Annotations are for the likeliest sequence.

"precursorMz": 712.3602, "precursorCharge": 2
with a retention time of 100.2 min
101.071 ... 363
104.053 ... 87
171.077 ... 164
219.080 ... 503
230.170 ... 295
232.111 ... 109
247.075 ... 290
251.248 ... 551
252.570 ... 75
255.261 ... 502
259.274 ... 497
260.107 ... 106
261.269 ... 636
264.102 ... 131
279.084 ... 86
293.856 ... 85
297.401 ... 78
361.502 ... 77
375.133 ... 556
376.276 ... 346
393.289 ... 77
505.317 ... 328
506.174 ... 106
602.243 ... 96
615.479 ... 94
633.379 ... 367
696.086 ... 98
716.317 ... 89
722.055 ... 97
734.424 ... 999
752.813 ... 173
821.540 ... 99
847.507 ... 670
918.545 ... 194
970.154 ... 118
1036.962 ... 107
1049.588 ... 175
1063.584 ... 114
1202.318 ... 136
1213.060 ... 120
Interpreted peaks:
- 376.276: y1+
- 505.317: y2+
- 633.379: y3+
- 734.424: y4+
- 847.507: y5+
- 918.545: y6+
- 1049.588: y7+
- 247.075: b2+
- 375.133: b3+
- 506.174: b4+
- 219.080: a2+
- 232.111: int MQ-CO
- 260.107: int MQ
- 101.071: Imm-Q
- 104.053: Imm-M
- 230.170: whole tag
Possible identities:
* DMQMAITQEK(+229.16), probability 0.99
PTMs: a TMT 6/10/11-plex tag on K10
Chemical formula: C56[13C]4H103N14[15N]O20S2
Theoretical neutral mass: 1422.7050 Da
Backbone bonds with an ion: 8 of 9
Source protein: Rootletin (MGAL_10B030738, A0A8B6DTX0)
Taxon: Mytilus galloprovincialis
Neutral mass: 1422.706 Da
Order not shown by the fragments: D1-M2

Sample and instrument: Material from Mytilus galloprovincialis was analysed. The sample: run type: fraction series; material: gills; mixed conditions: control, solvent control (acetone) and TDCPP 10 µg/L at 7 and 28 days; extract: high pH reversed-phase peptide fraction; fraction: fraction 1. Proteins were subjected to digestion with trypsin. Analysis was carried out on LTQ Orbitrap Elite.